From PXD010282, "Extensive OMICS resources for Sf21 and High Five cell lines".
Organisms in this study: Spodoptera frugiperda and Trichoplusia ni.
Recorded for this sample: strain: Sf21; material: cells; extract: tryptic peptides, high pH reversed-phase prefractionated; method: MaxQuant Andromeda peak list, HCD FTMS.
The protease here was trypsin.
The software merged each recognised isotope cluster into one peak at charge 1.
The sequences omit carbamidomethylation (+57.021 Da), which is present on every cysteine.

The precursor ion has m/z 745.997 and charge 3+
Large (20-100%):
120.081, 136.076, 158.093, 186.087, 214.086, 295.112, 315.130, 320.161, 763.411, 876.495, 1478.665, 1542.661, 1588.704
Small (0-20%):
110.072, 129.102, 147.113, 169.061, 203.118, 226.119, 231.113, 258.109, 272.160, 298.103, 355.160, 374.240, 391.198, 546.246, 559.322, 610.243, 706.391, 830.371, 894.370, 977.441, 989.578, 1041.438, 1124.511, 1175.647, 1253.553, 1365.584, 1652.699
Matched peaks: y5 = 610.243, y7 = 894.370, y8 = 1041.438, y12 = 1542.661, b2 = 295.112, y1-NH3 = 158.093, y5-CH4SO = 546.246, y7-CH4SO = 830.371, y8-CH4SO = 977.441, y9-CH4SO = 1124.511, y10-CH4SO = 1253.553, y12-CH4SO = 1478.665, y13-H2O = 1652.699, b2-CH4SO = 231.113, internal-TGI = 272.160, internal-PQE = 355.160, immonium H = 110.072, immonium F = 120.081
Peptide: FM(ox)TGIQPQEFFFHCM(ox)AGR
Estimated probability: 0.90
Molecular formula: C100H142N26O27S3
Monoisotopic mass: 2234.9700 Da
Cleavages seen: 5 of 17
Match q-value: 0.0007
Neutral mass: 2234.969 Da
Order not shown by the fragments: F1-M2, T3-Q6, P7-F10, F12-H13, C14-R18